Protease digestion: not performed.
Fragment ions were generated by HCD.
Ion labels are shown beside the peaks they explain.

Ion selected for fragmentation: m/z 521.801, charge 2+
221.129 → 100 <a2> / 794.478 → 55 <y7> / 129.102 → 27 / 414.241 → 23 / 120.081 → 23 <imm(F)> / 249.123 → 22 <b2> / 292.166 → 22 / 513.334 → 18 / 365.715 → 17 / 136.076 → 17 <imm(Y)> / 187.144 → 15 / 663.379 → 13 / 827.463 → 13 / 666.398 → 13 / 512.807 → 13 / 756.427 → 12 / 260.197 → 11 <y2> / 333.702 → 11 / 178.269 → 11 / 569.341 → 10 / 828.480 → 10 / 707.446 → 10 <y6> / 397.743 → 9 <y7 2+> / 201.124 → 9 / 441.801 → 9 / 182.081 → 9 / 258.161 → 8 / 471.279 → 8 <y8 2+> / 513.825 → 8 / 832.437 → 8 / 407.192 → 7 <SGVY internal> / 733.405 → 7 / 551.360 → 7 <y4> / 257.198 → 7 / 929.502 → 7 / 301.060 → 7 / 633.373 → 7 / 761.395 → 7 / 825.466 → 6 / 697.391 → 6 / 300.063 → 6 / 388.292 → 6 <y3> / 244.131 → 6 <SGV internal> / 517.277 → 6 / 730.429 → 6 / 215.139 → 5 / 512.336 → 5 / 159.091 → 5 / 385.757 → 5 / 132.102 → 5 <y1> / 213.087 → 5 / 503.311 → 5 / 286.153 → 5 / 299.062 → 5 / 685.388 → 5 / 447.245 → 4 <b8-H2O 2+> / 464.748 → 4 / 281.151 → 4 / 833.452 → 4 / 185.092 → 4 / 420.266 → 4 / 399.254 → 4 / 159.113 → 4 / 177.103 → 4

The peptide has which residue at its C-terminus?
Leucine or isoleucine (L/I).

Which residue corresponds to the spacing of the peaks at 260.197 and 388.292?
Delta = 128.095; match: lysine (K) (residue mass 128.095).

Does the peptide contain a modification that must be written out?
No, none to report.

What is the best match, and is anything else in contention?
1. TFSGVYKKL: very strong

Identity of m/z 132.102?
That's y1 at m/z 132.102, in other words the last residue (L), charge 1+.